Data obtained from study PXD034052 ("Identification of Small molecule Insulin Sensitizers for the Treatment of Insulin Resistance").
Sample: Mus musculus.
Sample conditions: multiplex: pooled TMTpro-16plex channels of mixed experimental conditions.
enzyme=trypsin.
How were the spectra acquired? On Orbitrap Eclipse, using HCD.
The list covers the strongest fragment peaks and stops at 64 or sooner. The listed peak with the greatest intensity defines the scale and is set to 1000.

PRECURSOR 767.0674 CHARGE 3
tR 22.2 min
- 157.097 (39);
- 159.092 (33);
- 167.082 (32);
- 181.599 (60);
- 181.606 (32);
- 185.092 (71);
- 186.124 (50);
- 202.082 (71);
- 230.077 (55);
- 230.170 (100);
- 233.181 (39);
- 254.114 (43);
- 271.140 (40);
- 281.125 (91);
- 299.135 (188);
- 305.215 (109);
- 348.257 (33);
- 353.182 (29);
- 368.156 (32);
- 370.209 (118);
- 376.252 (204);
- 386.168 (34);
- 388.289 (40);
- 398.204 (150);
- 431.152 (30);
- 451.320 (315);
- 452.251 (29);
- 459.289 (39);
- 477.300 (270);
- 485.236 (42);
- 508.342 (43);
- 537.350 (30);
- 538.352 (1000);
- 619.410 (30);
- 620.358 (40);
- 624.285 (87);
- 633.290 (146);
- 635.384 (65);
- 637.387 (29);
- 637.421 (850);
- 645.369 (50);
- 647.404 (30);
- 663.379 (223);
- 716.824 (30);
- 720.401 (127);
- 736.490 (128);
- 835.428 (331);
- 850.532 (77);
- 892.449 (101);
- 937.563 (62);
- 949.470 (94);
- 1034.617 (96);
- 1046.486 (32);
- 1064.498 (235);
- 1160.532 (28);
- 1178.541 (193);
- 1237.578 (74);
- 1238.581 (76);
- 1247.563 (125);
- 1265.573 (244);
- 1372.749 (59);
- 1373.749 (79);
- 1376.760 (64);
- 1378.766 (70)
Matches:
1. (+304.21)-ATWGDGGDNSPSNVVSK(+304.21) [confident, 99%]
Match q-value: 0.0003 | From protein: Synaptosomal-associated protein 23 (Snap23, O09044) | Residues: 101-117 | Order taken from the database: none
Marked peaks:
y2: 538.35
y3: 637.42
b5: 835.43
y1: 451.32
b2: 477.30
b10: 1265.57
b8: 1064.50
b3: 663.38
b1: 376.25
b9: 1178.54
internal NSP: 299.14
internal PSNV: 398.20
y4: 736.49
b4: 720.40
b10-H2O: 1247.56
whole tag: 305.22
b6: 892.45
y7: 1034.62
b7: 949.47
internal NSP-H2O: 281.13
y5: 850.53
a10 13C: 1238.58
a10: 1237.58
internal NS: 202.08
internal SP: 185.09
a3: 635.38
y6: 937.56
internal DN: 230.08
b3-H2O: 645.37
internal SP-CO: 157.10
b2-H2O: 459.29
internal NSPS: 386.17
a1: 348.26
Imm-W: 159.09
internal SP-H2O: 167.08
b8-H2O: 1046.49
y3-H2O: 619.41
b9-H2O: 1160.53